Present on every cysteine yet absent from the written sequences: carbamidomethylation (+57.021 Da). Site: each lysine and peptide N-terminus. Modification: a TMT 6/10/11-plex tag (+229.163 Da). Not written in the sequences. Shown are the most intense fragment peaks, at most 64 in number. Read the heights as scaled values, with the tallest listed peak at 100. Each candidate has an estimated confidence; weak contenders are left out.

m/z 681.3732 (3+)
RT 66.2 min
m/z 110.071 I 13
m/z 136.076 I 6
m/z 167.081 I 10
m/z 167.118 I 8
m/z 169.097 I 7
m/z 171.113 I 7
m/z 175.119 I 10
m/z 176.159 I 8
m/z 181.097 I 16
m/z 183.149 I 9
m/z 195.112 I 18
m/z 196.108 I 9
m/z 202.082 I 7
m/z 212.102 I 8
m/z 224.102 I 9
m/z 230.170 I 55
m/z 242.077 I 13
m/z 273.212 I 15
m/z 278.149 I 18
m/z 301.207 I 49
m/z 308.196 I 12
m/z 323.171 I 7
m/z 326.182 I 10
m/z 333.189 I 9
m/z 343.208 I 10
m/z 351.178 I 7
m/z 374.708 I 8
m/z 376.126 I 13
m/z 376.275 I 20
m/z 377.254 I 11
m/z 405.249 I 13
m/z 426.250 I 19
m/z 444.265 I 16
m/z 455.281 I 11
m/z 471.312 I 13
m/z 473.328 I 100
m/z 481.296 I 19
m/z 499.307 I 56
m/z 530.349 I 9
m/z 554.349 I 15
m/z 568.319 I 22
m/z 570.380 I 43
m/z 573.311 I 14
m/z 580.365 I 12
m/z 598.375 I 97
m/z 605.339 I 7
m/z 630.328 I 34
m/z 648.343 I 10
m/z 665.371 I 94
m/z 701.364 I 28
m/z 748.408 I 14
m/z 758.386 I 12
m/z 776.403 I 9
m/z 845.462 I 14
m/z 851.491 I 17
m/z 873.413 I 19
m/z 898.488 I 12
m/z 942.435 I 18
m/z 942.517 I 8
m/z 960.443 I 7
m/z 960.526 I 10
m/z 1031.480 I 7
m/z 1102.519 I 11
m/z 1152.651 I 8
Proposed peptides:
- APTVPPPLPPT(ph)PPQPAR: secure
Mods: phosphorylation on T11
Formula: C89[13C]4H150N22[15N]O26P
Monoisotopic mass: 2041.0965 Da
Explained intensity: 52%
Source protein: SH3 domain-binding protein 1 (SH3BP1, Q9Y3L3)
Location: 616-632
Taxon: Homo sapiens
Measured neutral mass: 2041.098 Da
Matched peaks:
m/z 110.071 I 13 annotation unknown
m/z 136.076 I 6 annotation unknown
m/z 167.081 I 10 annotation unknown
m/z 167.118 I 8 annotation unknown
m/z 169.097 I 7 annotation unknown
m/z 171.113 I 7 annotation unknown
m/z 175.119 I 10 annotation y1
m/z 176.159 I 8 annotation unknown
m/z 181.097 I 16 annotation unknown
m/z 183.149 I 9 annotation unknown
m/z 195.112 I 18 annotation unknown
m/z 196.108 I 9 annotation unknown
m/z 202.082 I 7 annotation unknown
m/z 212.102 I 8 annotation unknown
m/z 224.102 I 9 annotation unknown
m/z 230.170 I 55 annotation cleaved tag
m/z 242.077 I 13 annotation unknown
m/z 273.212 I 15 annotation a1
m/z 278.149 I 18 annotation unknown
m/z 301.207 I 49 annotation b1
m/z 308.196 I 12 annotation int(PPL)
m/z 323.171 I 7 annotation int(PPQ)
m/z 326.182 I 10 annotation y3-NH3
m/z 333.189 I 9 annotation y6 2+
m/z 343.208 I 10 annotation y3
m/z 351.178 I 7 annotation unknown
m/z 374.708 I 8 annotation y7-H3PO4 2+
m/z 376.126 I 13 annotation int(PPT(ph))
m/z 376.275 I 20 annotation unknown
m/z 377.254 I 11 annotation unknown
m/z 405.249 I 13 annotation int(PPPL)
m/z 426.250 I 19 annotation unknown
m/z 444.265 I 16 annotation unknown
m/z 455.281 I 11 annotation unknown
m/z 471.312 I 13 annotation a3
m/z 473.328 I 100 annotation unknown
m/z 481.296 I 19 annotation b3-H2O
m/z 499.307 I 56 annotation b3
m/z 530.349 I 9 annotation unknown
m/z 554.349 I 15 annotation unknown
m/z 568.319 I 22 annotation y5
m/z 570.380 I 43 annotation a4
m/z 573.311 I 14 annotation unknown
m/z 580.365 I 12 annotation b4-H2O
m/z 598.375 I 97 annotation b4
m/z 605.339 I 7 annotation unknown
m/z 630.328 I 34 annotation unknown
m/z 648.343 I 10 annotation y6-NH3
m/z 665.371 I 94 annotation y6
m/z 701.364 I 28 annotation unknown
m/z 748.408 I 14 annotation y7-H3PO4
m/z 758.386 I 12 annotation unknown
m/z 776.403 I 9 annotation unknown
m/z 845.462 I 14 annotation y8-H3PO4
m/z 851.491 I 17 annotation unknown
m/z 873.413 I 19 annotation unknown
m/z 898.488 I 12 annotation unknown
m/z 942.435 I 18 annotation unknown
m/z 942.517 I 8 annotation y9-H3PO4
m/z 960.443 I 7 annotation unknown
m/z 960.526 I 10 annotation unknown
m/z 1031.480 I 7 annotation unknown
m/z 1102.519 I 11 annotation unknown
m/z 1152.651 I 8 annotation y11-H3PO4

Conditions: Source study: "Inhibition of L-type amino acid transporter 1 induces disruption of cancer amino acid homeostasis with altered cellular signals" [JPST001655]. Organism of origin: Homo sapiens. Sample details: material: biliary tract cancer cells; strain: KKU-213; time: 30 min; extract: Fe(III)-IMAC phosphopeptide enrichment. Protease used: trypsin. Measurements were performed with Q Exactive as the instrument.